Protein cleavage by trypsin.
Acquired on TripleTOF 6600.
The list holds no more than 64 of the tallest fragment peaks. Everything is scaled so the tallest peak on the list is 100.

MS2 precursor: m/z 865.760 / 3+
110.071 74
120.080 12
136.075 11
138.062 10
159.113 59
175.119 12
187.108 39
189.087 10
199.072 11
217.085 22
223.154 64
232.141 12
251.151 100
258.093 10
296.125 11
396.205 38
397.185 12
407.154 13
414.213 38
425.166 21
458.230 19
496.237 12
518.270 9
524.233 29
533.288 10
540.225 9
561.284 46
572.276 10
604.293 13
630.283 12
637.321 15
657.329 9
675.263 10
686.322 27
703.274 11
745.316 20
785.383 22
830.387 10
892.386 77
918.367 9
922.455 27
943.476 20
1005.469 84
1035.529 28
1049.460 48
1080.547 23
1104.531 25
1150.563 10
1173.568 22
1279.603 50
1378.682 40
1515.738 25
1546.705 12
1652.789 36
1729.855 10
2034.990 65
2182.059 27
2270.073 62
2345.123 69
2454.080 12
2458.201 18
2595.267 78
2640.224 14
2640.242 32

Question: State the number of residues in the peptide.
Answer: Its length is 21 residues.

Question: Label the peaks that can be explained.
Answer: y1 +R (175.119) | y2 +G (232.141) | y4 +PE (458.230) | y5 +N (572.276) | y6 +N (686.322) | y7 +V (785.383) | y8 +H (922.455) | y9 +L (1035.529) | y9++ (518.270) | y10 +D (1150.563) | y11 +E (1279.603) | y12 +V (1378.682) | y13 +H (1515.738) | y14 +H (1652.789) | y17 +PWV (2034.990) | y18 +F (2182.059) | y19 +Y (2345.123) | y20 +L (2458.201) | b2 +HL (251.151) | b3 +Y (414.213) | b4 +F (561.284) | b7 +PWV (943.476) | b8 +H (1080.547) | b3-H2O (396.205) | b19-H2O++ (1173.568) | a2 (223.154) | a4 (533.288) | precursor (2595.267) | internal PWVHH (657.329) | immonium H (110.071) | immonium F (120.080) | immonium Y (136.075)

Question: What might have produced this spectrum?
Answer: HLYFPWVHHVEDLHVNNPEGR - near certain

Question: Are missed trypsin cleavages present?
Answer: No.